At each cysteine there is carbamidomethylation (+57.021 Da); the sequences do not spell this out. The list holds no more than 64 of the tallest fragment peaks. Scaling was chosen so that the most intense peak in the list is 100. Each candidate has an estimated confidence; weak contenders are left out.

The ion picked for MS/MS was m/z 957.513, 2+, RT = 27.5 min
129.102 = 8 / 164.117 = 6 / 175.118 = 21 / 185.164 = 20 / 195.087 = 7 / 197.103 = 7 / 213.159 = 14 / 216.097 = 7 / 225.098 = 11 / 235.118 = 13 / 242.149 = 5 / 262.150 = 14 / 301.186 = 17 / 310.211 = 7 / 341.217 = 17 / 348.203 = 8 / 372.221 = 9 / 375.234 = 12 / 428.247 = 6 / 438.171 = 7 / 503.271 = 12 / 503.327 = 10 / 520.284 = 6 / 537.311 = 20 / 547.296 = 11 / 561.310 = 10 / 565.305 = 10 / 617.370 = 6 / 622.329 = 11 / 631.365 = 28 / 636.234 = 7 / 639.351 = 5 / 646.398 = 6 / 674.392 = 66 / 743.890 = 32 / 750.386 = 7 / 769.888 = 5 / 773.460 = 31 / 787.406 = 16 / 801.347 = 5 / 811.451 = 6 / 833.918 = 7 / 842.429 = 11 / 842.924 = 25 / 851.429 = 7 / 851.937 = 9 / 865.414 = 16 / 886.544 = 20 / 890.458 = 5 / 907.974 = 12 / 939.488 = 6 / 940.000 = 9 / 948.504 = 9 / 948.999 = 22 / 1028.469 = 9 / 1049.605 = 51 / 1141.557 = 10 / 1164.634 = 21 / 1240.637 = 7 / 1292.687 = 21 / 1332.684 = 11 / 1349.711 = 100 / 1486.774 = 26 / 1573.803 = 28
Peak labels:
y1+ +R: 175.12
y2+ +S: 262.15
y3+ +L: 375.23
y4+ +K: 503.33
y5+ +N: 617.37
y6+ +G: 674.39
y7+ +V: 773.46
y8+ +L: 886.54
y9+ +Y: 1049.61
y10+ +D: 1164.63
y11+ +Q: 1292.69
y12+ +G: 1349.71
y13+ +H: 1486.77
y13++: 743.89
y14+ +S: 1573.80
y14++: 787.41
y15++ +Q: 851.43
y16++ +L: 907.97
b2+ +VL: 213.16
b3+ +Q: 341.22
b4+ +S: 428.25
b5+ +H: 565.31
b6+ +G: 622.33
b7+ +Q: 750.39
b8+ +D: 865.41
b9+ +Y: 1028.47
b10+ +L: 1141.56
b11+ +V: 1240.64
y12-NH3+: 1332.68
y15-H2O++: 842.43
y15-NH3++: 842.92
b5-H2O+: 547.30
a2+: 185.16
a5+: 537.31
prec-H2O++: 948.50
prec-NH3++: 949.00
int HG: 195.09
int SH-CO: 197.10
int QS: 216.10
int SH: 225.10
int LQ: 242.15
int HGQD: 438.17
y15++ 13C: 851.94
Possible peptides:
* VLQSHGQDYLVGNKLSR (0.99)
Mods: none
Chemical formula: C83H136N26O26
Matched intensity: 81%
Bonds covered: 16 of 16
Protein match: Glutathione S-transferase A3 (GSTA3, Q16772)
Location: 139-155
Precursor neutral mass: 1913.011 Da
Order taken from the database: none

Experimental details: Sample source (organism): Homo sapiens. Sample conditions: clinical group: histologically normal; time: fetal; material: testis; extract: basic reversed-phase peptide fractionation; method: basic reversed-phase fractionation, LTQ Orbitrap Elite; fraction: 29. Enzyme used for proteolysis: trypsin. Ions fragmented via HCD.